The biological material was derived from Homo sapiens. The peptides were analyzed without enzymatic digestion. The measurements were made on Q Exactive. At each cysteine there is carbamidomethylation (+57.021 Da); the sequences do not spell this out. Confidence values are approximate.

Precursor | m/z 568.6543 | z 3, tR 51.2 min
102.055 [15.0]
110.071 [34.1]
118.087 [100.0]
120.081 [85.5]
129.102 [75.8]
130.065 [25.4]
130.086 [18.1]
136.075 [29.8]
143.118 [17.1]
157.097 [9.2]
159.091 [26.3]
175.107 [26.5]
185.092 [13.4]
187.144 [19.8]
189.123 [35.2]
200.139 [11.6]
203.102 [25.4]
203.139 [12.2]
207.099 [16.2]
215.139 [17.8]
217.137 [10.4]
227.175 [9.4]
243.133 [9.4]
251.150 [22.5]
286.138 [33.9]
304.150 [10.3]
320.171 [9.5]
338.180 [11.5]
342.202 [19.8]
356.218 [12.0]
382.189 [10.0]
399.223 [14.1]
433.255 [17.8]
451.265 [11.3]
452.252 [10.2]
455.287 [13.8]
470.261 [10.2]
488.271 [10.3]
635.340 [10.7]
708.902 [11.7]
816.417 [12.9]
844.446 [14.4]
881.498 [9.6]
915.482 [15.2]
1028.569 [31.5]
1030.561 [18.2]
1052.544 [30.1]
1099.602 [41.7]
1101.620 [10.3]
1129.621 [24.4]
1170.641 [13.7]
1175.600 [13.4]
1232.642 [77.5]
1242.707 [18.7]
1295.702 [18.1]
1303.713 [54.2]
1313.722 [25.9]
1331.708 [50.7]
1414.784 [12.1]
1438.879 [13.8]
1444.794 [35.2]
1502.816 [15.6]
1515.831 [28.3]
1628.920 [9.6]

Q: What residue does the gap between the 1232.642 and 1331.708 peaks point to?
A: Subtraction gives 99.066, which matches the residue mass of valine (V) (99.068).

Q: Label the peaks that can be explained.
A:
118.087  y(1)
189.123  y(2)
203.102  b(2)
304.150  b(3)
488.271  b(5)
635.340  b(6)
1232.642  b(11)
1331.708  b(12)
1444.794  b(13)
1515.831  b(14)
185.092  b(2)-H2O
286.138  b(3)-H2O
399.223  b(4)-H2O
470.261  b(5)-H2O
175.107  a(2)
1303.713  a(12)
129.102  int GV-CO
157.097  int GV
187.144  int TL-CO
215.139  int TL
110.071  Imm-H
120.081  Imm-F

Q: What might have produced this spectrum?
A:
* TTTLAFKFQHGVIAAV (prob. 99%)

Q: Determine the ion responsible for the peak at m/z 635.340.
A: What appears at m/z 635.340 is b(6), namely the first 6 residues (TTTLAF), charge 1+.